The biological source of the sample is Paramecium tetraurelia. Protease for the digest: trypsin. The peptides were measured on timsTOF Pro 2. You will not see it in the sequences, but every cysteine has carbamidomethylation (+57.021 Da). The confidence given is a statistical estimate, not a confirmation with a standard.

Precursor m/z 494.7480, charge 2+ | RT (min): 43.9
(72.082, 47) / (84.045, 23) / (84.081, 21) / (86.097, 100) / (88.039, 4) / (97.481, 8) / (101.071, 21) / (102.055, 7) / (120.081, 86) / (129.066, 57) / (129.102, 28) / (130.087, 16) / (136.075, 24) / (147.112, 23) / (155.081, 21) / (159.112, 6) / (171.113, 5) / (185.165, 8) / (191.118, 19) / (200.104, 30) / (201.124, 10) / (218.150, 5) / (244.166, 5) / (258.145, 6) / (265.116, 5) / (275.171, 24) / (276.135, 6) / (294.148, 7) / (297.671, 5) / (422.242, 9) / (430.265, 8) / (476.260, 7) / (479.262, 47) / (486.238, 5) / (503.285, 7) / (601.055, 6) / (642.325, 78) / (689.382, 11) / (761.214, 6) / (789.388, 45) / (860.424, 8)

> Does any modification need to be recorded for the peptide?
No, none.

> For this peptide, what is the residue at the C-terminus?
Lysine (K).

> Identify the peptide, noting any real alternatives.
AGAFYGFGAK, 99%

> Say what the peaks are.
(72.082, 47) [?] / (84.045, 23) [?] / (84.081, 21) [imm K-NH3] / (86.097, 100) [?] / (88.039, 4) [?] / (97.481, 8) [?] / (101.071, 21) [a2] / (102.055, 7) [?] / (120.081, 86) [imm F] / (129.066, 57) [b2] / (129.102, 28) [y1-H2O] / (130.087, 16) [y1-NH3] / (136.075, 24) [imm Y] / (147.112, 23) [y1] / (155.081, 21) [?] / (159.112, 6) [?] / (171.113, 5) [?] / (185.165, 8) [?] / (191.118, 19) [?] / (200.104, 30) [b3] / (201.124, 10) [y2-NH3] / (218.150, 5) [y2] / (244.166, 5) [?] / (258.145, 6) [y3-NH3] / (265.116, 5) [?] / (275.171, 24) [y3] / (276.135, 6) [int GAF] / (294.148, 7) [?] / (297.671, 5) [?] / (422.242, 9) [y4] / (430.265, 8) [?] / (476.260, 7) [?] / (479.262, 47) [y5] / (486.238, 5) [parent-NH3++] / (503.285, 7) [?] / (601.055, 6) [?] / (642.325, 78) [y6] / (689.382, 11) [?] / (761.214, 6) [?] / (789.388, 45) [y7] / (860.424, 8) [y8]